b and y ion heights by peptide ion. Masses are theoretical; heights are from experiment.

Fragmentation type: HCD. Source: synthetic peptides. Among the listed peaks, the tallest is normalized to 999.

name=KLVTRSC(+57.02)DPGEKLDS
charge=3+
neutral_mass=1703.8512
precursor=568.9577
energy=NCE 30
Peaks
mz 106.0499 intens 36 [y1+]
mz 221.0768 intens 151 [y2+]
mz 242.1863 intens 119 [b2+]
mz 299.7054 intens 10 [b5++]
mz 334.1609 intens 45 [y3+]
mz 341.2547 intens 49 [b3+]
mz 373.1900 intens 116 [y7++]
mz 423.2367 intens 25 [b7++]
mz 430.7034 intens 8 [y8++]
mz 442.3024 intens 5 [b4+]
mz 462.2558 intens 67 [y4+]
mz 480.7502 intens 999 [b8++]
mz 529.2766 intens 17 [b9++]
mz 557.7873 intens 40 [b10++]
mz 591.2985 intens 16 [y5+]
mz 622.3086 intens 312 [b11++]
mz 632.2853 intens 25 [y11++]
mz 648.3199 intens 31 [y6+]
mz 682.8091 intens 191 [y12++]
mz 686.3561 intens 189 [b12++]
mz 732.3434 intens 882 [y13++]
mz 742.8981 intens 138 [b13++]
mz 745.3727 intens 633 [y7+]
mz 788.8854 intens 801 [y14++]
mz 800.4116 intens 21 [b14++]
mz 845.4662 intens 5 [b7+]
mz 860.3996 intens 12 [y8+]
mz 960.4931 intens 66 [b8+]
mz 1107.4623 intens 5 [y10+]
mz 1243.6100 intens 11 [b11+]

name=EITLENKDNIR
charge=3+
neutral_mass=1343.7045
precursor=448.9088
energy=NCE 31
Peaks
mz 175.1190 intens 338 [y1+]
mz 243.1339 intens 206 [b2+]
mz 288.2030 intens 144 [y2+]
mz 323.1876 intens 199 [y5++]
mz 380.2090 intens 630 [y6++]
mz 402.2459 intens 476 [y3+]
mz 444.7303 intens 663 [y7++]
mz 501.2724 intens 892 [y8++]
mz 517.2729 intens 950 [y4+]
mz 529.2617 intens 94 [b9++]
mz 551.7962 intens 999 [y9++]
mz 645.3679 intens 373 [y5+]
mz 759.4108 intens 750 [y6+]
mz 888.4534 intens 762 [y7+]

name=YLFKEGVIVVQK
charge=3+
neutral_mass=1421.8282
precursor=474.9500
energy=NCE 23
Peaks
mz 147.1128 intens 66 [y1+]
mz 237.1577 intens 66 [y4++]
mz 275.1714 intens 81 [y2+]
mz 277.1547 intens 158 [b2+]
mz 293.6998 intens 120 [y5++]
mz 374.2398 intens 246 [y3+]
mz 473.3082 intens 398 [y4+]
mz 500.3135 intens 70 [y9++]
mz 573.8477 intens 999 [y10++]
mz 586.3923 intens 189 [y5+]
mz 630.3897 intens 186 [y11++]
mz 738.3821 intens 71 [b6+]
mz 742.4822 intens 47 [y7+]
mz 837.4505 intens 446 [b7+]
mz 871.5247 intens 72 [y8+]
mz 950.5346 intens 101 [b8+]

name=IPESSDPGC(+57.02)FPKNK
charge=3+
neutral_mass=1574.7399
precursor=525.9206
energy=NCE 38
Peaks
mz 131.0815 intens 8 [y2++]
mz 147.1128 intens 124 [y1+]
mz 211.1441 intens 109 [b2+]
mz 243.6554 intens 64 [y4++]
mz 261.1557 intens 466 [y2+]
mz 317.1896 intens 44 [y5++]
mz 389.2507 intens 147 [y3+]
mz 397.2049 intens 40 [y6++]
mz 425.7156 intens 29 [y7++]
mz 474.2420 intens 999 [y8++]
mz 486.3035 intens 993 [y4+]
mz 514.2507 intens 9 [b5+]
mz 531.7555 intens 35 [y9++]
mz 575.2715 intens 15 [y10++]
mz 618.7875 intens 58 [y11++]
mz 629.2777 intens 264 [b6+]
mz 633.3719 intens 303 [y5+]
mz 683.3088 intens 34 [y12++]
mz 731.8352 intens 31 [y13++]
mz 783.3519 intens 98 [b8+]
mz 793.4025 intens 166 [y6+]
mz 850.4240 intens 241 [y7+]
mz 947.4767 intens 607 [y8+]
mz 1062.5037 intens 32 [y9+]
mz 1149.5358 intens 32 [y10+]
mz 1236.5677 intens 33 [y11+]
mz 1365.6104 intens 11 [y12+]